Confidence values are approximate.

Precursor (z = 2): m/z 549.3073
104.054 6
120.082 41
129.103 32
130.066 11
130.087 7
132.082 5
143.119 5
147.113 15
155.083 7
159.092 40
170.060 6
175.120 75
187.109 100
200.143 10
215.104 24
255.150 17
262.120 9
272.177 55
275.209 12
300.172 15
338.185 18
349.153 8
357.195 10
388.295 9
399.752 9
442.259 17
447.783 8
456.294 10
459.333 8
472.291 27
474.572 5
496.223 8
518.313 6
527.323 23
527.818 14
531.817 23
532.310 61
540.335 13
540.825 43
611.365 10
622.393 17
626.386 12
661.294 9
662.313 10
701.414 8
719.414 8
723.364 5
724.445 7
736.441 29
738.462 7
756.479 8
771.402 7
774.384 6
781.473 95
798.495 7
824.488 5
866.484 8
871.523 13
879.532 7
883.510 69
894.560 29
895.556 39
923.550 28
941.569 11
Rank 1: DVFNYALKK (prob. 99%)
Modifications: none; Chemical formula: C52H80N12O14; Calculated monoisotopic mass: 1096.5917 Da; Cleavages seen: 7 of 8; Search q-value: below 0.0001; Source protein: Bacteriophage Tuc2009, YjcQ (DEACI_0536, A0A8S0WM17); Residues: 37-45; Protein's organism: Acididesulfobacillus acetoxydans
Matched peaks: 120.082 immonium F, 129.103 y1-H2O, 130.087 y1-NH3, 147.113 y1, 187.109 a2, 215.104 b2, 275.209 y2, 349.153 int(NYA), 388.295 y3, 442.259 y7^2, 459.333 y4, 496.223 int(FNYA), 622.393 y5, 719.414 y6-NH3, 736.441 y6, 866.484 y7-NH3, 883.510 y7

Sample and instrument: The sample was obtained from Acididesulfobacillus acetoxydans. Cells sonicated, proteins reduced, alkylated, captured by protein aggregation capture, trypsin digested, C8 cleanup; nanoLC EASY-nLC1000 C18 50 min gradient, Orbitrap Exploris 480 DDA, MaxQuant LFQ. Experimental condition: strain: DSM 29876; material: cells; medium: anoxic basal medium with glycerol and yeast extract; time: mid-exponential phase; treatment: nitrate as electron acceptor (20 mM nitrate). Proteins were subjected to digestion with trypsin. Instrument: Orbitrap Exploris 480, HCD.